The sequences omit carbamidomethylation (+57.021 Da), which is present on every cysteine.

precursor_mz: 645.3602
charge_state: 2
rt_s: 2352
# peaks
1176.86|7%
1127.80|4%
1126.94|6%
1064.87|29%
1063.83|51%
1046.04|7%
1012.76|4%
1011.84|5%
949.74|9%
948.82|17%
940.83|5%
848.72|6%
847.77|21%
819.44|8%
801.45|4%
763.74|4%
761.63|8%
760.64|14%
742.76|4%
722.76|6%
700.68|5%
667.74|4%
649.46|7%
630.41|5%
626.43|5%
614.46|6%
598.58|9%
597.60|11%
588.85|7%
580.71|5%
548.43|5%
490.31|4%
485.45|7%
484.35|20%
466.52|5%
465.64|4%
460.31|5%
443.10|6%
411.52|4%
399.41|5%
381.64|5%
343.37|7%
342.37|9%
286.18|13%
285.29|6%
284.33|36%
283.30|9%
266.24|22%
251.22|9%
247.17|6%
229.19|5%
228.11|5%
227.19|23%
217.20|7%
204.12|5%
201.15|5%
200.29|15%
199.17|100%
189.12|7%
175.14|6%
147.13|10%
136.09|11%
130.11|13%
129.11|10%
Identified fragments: {"y1": 147.13, "y2": 284.33, "y4": 484.35, "y5": 597.60, "y6": 760.64, "y7": 847.77, "y8": 948.82, "y9": 1063.83, "y10": 1176.86, "b2": 227.19, "b3": 342.37, "y1-H2O": 129.11, "y1-NH3": 130.11, "y2-H2O": 266.24, "a2": 199.17, "immonium Y": 136.09, "y4 M+1": 485.45, "y6 M+1": 761.63, "y7 M+1": 848.72, "y8 M+1": 949.74, "y9 M+1": 1064.87}
Shortlist:
#1 LLN[+0.9840]TSYLSIHK - 99%
Modifications: deamidation on N3; Precursor error: +2.4 ppm; Intensity explained: 62%; Backbone bonds with an ion: 9 of 10; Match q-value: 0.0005; Order taken from the database: S8-I9

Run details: This sample is of Sus scrofa domesticus origin. The sample: strain: Yorkshire; material: seminal plasma extracellular vesicles; extract: ultracentrifugation-isolated vesicles, urea lysis, FASP trypsin digest. Enzyme: trypsin. Acquisition: HCD on Orbitrap Fusion. Expect fragment mass errors of up to 0.5 m/z.